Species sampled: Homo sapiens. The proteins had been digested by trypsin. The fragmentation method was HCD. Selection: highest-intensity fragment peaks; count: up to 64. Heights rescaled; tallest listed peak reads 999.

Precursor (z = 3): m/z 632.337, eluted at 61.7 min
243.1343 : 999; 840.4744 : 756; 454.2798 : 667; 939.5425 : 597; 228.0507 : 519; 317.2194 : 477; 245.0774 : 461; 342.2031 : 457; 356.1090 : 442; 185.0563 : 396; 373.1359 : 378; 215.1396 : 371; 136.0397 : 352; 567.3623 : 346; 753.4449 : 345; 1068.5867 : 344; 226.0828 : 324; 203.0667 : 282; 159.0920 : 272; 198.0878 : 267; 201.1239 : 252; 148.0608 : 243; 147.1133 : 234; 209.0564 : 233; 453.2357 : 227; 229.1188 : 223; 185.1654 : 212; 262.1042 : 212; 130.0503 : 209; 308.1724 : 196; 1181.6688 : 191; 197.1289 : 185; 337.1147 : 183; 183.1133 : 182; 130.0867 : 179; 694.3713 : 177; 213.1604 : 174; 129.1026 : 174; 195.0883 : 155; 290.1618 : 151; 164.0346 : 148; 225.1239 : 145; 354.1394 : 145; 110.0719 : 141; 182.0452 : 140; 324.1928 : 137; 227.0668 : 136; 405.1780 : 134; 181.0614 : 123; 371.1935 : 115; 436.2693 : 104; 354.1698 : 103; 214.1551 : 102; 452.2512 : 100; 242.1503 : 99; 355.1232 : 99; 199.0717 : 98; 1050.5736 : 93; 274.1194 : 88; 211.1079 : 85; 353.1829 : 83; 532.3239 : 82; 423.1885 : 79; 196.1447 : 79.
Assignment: EN[+0.9840]QLEVLEVSWLHGLK
Assignment confidence: 80%
Close rivals: ENQ[+0.9840]LEVLEVSWLHGLK, 15%
Positional isomers that this scan does not fully resolve.
Species: Homo sapiens
Peak identities (top candidate):
- 243.1343: internal LE
- 840.4744: y7
- 454.2798: y4
- 939.5425: y8
- 228.0507: b2-17
- 317.2194: y3
- 245.0774: b2
- 342.2031: internal LEV
- 356.1090: b3-17
- 373.1359: b3
- 215.1396: internal LE-28
- 567.3623: y5
- 753.4449: y6
- 1068.5867: y9
- 159.0920: imm(W)
- 201.1239: internal EV-28
- 147.1133: y1
- 229.1188: internal EV
- 185.1654: internal VL-28
- 308.1724: internal LHG
- 1181.6688: y10
- 130.0867: y1-17
- 213.1604: internal VL
- 129.1026: y1-18
- 195.0883: internal HG
- 225.1239: internal LE-18
- 110.0719: imm(H)
- 324.1928: internal LEV-18
- 227.0668: b2-18
- 371.1935: internal QLE
- 436.2693: y4-18
- 214.1551: internal QL-28
- 242.1503: internal QL
- 355.1232: b3-18
- 1050.5736: y9-18
- 274.1194: internal SW
- 211.1079: internal EV-18
- 353.1829: internal QLE-18